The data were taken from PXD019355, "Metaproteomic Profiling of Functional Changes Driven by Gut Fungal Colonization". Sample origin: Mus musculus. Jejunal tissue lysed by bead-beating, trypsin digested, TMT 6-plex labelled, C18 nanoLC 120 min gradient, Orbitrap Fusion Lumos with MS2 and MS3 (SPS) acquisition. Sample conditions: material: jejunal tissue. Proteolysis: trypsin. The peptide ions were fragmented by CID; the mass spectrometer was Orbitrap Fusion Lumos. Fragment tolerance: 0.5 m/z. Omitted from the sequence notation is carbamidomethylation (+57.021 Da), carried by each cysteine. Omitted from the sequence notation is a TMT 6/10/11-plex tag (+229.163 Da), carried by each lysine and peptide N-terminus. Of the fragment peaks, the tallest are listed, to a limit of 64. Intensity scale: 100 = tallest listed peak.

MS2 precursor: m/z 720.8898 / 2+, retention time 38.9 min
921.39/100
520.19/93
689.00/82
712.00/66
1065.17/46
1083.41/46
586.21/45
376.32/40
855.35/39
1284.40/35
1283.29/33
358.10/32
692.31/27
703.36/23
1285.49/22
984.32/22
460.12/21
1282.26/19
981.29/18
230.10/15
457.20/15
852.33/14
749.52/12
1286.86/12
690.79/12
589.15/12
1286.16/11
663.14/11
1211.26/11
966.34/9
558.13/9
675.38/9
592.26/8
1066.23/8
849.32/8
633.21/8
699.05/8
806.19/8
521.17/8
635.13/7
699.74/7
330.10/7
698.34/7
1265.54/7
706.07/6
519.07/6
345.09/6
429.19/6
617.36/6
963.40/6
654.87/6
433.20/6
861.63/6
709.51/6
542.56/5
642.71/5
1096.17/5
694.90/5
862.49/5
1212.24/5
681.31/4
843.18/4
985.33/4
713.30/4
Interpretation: QVEYGDSGK
Confidence in the match: very high, 99%
Runners-up: none
Formula: C57[13C]8H103N13[15N]2O21; Error: -0.8 ppm; Explained intensity: 51%; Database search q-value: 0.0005; Order not fixed by the main ion series: none
Fragment annotation:
b6: 921.39
y3: 520.19
parent-H2O^2+: 712.00
y8: 1083.41
b3: 586.21
y1: 376.32
y6: 855.35
b1: 358.10
y5: 692.31
y7: 984.32
b2: 457.20
y7-H2O: 966.34
a3: 558.13
b5: 806.19
y3 isotope: 521.17
y4: 635.13
a1: 330.10
a2: 429.19
y4-H2O: 617.36
y2: 433.20
y7 isotope: 985.33